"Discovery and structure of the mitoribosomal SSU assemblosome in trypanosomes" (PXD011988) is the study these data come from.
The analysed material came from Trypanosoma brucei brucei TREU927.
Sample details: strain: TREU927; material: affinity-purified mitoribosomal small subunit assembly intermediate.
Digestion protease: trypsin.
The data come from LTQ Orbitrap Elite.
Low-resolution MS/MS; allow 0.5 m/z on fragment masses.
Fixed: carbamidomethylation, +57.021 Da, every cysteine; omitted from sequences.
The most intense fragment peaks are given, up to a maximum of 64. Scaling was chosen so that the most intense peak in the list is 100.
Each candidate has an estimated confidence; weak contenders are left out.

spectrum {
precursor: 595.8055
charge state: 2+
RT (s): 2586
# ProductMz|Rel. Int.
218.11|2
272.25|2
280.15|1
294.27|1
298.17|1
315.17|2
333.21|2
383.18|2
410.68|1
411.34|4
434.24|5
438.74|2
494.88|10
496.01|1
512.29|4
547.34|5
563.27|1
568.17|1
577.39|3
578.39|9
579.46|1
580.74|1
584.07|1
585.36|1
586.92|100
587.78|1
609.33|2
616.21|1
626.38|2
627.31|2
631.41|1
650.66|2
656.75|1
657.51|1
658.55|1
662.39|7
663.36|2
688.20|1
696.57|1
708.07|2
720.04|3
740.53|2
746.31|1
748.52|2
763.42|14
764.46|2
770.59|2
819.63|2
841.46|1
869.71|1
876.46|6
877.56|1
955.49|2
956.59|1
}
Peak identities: 218.11 = y2 +AK; 333.21 = y3 +D; 434.24 = y4 +T; 547.34 = y5 +L; 662.39 = y6 +D; 763.42 = y7 +T; 876.46 = y8 +L; 438.74 = y8^2+; 411.34 = b3-17; 512.29 = b4-17; 626.38 = b5-18; 955.49 = b8-18; 586.92 = precursor-18^2+; 663.36 = y6 13C; 764.46 = y7 13C; 877.56 = y8 13C; 956.59 = b8-18 13C
Possible sequences:
1) QWLTDLTDAK (secure, 99%)
Formula: C53H83N13O18 | Mass error: -1.2 ppm | Intensity explained: 69% | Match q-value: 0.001 | Protein match: Uncharacterized protein (Tb07.8P12.850, Q57TZ8) | Location: 756-765 | Observed mass: 1189.596 Da